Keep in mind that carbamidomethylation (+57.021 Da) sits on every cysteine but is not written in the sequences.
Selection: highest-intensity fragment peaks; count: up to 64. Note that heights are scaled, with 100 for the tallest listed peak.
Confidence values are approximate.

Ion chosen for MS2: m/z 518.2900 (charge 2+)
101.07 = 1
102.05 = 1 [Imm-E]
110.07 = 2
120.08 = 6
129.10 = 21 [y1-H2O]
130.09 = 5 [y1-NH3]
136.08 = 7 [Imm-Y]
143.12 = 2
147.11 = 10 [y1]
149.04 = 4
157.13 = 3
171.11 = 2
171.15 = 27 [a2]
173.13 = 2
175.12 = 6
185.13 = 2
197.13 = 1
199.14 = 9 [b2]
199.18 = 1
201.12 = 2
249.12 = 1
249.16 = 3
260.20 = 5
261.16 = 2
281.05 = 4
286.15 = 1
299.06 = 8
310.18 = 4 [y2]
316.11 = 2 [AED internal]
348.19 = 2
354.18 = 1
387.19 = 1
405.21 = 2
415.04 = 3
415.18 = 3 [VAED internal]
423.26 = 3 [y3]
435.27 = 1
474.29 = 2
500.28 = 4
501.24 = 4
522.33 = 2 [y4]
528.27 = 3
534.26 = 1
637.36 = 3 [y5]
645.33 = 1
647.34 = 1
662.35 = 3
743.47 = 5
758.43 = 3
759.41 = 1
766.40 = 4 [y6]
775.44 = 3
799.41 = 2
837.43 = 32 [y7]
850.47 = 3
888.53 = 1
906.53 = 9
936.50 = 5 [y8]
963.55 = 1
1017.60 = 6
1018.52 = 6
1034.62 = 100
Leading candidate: VVAEDVLYK
Est. probability: 99%
PTMs: none
Calculated monoisotopic mass: 1034.5648 Da
Matched intensity: 38%
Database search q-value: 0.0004
Measured neutral mass: 1034.565 Da
Residues whose order the peaks leave open: none

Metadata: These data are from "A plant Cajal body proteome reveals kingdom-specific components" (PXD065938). The specimen is from Nicotiana benthamiana. The sample: material: leaf nuclear fractions and isolated Cajal bodies; extract: fluorescence-activated sorted nuclei and particles, crosslink reversed; method: label-free, Orbitrap Exploris 480, top20 HCD; pooled peak list. The sample was digested using trypsin. The software merged each recognised isotope cluster into one peak at charge 1.